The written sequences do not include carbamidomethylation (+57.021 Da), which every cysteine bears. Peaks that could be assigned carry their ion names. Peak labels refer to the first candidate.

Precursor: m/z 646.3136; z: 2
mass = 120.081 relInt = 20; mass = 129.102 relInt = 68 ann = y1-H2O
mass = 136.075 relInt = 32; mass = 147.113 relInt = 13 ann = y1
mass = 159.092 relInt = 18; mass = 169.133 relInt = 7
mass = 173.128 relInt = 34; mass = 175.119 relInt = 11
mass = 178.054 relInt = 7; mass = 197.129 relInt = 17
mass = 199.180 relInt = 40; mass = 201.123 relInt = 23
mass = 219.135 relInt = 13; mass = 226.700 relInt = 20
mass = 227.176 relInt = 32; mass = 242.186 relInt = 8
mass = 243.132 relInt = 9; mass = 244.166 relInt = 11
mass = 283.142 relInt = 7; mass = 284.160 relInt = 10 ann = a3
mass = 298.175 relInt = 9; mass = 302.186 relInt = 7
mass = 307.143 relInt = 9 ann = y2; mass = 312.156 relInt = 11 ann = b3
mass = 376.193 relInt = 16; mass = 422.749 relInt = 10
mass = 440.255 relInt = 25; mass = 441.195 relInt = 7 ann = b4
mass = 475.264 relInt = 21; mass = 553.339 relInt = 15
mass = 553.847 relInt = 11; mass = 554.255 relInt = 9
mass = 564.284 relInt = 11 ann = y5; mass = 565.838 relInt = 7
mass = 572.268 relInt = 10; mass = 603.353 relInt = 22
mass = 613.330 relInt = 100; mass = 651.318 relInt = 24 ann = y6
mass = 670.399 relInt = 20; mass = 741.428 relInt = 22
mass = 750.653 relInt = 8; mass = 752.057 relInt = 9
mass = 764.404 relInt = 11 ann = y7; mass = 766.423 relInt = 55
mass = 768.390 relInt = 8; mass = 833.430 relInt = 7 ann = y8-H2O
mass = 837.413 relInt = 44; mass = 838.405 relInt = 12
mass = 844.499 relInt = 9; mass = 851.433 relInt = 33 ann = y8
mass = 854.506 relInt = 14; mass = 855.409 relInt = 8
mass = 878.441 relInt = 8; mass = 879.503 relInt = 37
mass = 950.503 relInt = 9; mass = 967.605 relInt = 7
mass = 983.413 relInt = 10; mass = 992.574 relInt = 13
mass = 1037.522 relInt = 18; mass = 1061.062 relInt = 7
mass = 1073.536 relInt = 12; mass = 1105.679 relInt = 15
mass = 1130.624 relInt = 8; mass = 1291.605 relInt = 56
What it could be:
1. (pyro)-QSLESLSSGLCK (prob. 90%)
PTMs: cyclisation to pyroglutamate on the N-terminus
Intensity explained: 17%
Bonds covered: 7 of 11
Source protein: Lysine-specific demethylase 3B (KDM3B, Q7LBC6)
Residues: 559-570
Protein's organism: Homo sapiens
Measured neutral mass: 1290.613 Da

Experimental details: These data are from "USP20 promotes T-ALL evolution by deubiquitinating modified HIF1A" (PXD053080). Taxon: Homo sapiens. Conditions of this sample: material: cell lysate immunoprecipitate; genotype: USP20-Flag overexpression; treatment: anti-Flag (USP20-Flag) pull-down. Protease: trypsin. Mass spectrometer used: Orbitrap Exploris 480. Fragments with a clear isotope pattern were recalculated as singly charged ions.